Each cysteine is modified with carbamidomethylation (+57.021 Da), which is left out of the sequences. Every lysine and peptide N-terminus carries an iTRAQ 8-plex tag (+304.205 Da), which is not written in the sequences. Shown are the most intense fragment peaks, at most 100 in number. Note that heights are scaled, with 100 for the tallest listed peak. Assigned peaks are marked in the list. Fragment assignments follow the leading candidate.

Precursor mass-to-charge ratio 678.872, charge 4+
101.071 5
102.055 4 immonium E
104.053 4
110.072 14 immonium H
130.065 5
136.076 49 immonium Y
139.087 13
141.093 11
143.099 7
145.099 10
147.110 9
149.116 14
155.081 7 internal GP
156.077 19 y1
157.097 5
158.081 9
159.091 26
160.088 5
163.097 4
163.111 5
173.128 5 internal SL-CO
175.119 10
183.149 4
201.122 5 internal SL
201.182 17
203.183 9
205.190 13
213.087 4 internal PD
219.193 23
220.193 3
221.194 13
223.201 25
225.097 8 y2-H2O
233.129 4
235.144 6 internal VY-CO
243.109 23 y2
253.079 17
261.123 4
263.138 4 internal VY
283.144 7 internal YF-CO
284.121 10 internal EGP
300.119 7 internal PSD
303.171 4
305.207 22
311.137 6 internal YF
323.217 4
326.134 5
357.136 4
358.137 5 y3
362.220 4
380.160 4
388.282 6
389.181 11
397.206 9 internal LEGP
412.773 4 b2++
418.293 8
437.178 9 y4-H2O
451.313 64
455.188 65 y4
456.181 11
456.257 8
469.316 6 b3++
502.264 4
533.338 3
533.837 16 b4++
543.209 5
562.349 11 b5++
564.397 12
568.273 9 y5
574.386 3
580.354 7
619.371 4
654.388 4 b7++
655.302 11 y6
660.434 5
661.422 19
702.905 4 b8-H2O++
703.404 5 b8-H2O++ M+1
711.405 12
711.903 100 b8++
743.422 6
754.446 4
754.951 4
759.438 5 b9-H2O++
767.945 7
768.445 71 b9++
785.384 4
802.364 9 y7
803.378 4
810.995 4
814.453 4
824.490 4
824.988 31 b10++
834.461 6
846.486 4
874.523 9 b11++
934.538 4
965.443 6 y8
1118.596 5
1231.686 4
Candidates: {"SKLEGPSDLIVYFSLPDSH": "99%"}
Modifications: only the fixed ones
Intensity explained: 50%
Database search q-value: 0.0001
Observed mass: 2711.459 Da
Termini: one end was not made by the enzyme
Stretches of unproven order: S1-K2, P6-S7

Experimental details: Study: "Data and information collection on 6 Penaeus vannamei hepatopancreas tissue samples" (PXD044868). Organism(s): Penaeus vannamei. Conditions of this sample: material: hepatopancreas; treatment: white spot syndrome virus infection; time: 12 h post infection. The digest was prepared with trypsin. The mass spectrometer used for acquisition was Q Exactive HF.